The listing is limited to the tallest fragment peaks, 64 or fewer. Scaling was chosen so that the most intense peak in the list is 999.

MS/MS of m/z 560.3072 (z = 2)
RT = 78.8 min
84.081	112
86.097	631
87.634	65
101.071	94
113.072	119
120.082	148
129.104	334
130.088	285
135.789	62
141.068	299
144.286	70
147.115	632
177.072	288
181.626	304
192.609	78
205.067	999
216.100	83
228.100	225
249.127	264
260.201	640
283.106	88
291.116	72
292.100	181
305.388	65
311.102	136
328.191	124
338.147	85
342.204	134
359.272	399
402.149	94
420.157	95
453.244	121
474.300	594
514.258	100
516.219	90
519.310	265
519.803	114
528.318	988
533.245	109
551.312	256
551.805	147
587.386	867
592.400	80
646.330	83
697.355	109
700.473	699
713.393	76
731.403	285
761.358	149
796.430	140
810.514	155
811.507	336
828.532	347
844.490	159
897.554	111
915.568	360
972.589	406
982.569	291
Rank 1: M(+15.99)GSQLLDVLK
Certainty: 99%
PTMs: oxidation on M1
Chemical formula: C48H86N12O16S
Theoretical neutral mass: 1118.6005 Da
Precursor mass error: -0.6 ppm
Matched intensity: 78%
Precursor neutral mass: 1118.600 Da
Order not shown by the fragments: none
Identified fragments:
Imm-K-NH3: 84.081
Imm-L/I: 86.097
Imm-Q: 101.071
y(1)-H2O: 129.104
y(1)-NH3: 130.088
b(2)-CH4SO: 141.068
y(1): 147.115
a(2): 177.072
b(2): 205.067
internal SQ: 216.100
b(3)-CH4SO: 228.100
y(2): 260.201
b(3): 292.100
internal LDV: 328.191
y(3): 359.272
b(4)-H2O: 402.149
b(4): 420.157
y(4): 474.300
b(5)-NH3: 516.219
p-CH4SO^2: 528.318
b(5): 533.245
p-H2O^2: 551.312
p-NH3^2: 551.805
y(5): 587.386
b(6): 646.330
y(6): 700.473
b(7): 761.358
b(8)-CH4SO: 796.430
y(7)-H2O: 810.514
y(7)-NH3: 811.507
y(7): 828.532
y(8)-H2O: 897.554
y(8): 915.568
y(9): 972.589

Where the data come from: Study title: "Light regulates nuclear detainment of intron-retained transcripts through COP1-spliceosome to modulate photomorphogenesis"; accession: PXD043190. Species sampled: Arabidopsis thaliana. Recorded for this sample: genotype: DCS1 overexpression (YFP tag); treatment: immunoprecipitation bait DCS1 (YFP tag). Enzyme used for proteolysis: trypsin. MS instrument: Orbitrap Fusion | fragmentation: HCD.